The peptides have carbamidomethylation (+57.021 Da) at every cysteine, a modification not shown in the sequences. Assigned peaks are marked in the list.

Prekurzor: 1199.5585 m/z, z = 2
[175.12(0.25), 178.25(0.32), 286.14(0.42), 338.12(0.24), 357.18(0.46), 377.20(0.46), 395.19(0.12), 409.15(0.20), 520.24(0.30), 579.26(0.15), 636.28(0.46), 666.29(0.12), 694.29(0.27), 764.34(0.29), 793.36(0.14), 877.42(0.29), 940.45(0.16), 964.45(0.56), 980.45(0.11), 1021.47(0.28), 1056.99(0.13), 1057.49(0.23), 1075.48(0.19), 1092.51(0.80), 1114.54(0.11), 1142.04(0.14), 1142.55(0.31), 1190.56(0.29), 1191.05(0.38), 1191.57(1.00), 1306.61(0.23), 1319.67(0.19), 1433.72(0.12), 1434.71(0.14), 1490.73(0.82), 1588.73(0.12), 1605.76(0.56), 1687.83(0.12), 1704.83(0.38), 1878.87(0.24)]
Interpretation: no reliable match
Precursor neutral mass: 2397.102 Da

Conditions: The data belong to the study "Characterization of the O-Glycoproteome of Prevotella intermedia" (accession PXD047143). The sample was sourced from Prevotella intermedia ATCC 25611 = DSM 20706. Recorded for this sample: strain: ATCC 25611. enzyme=trypsin. Analysis was carried out on Orbitrap Fusion Lumos.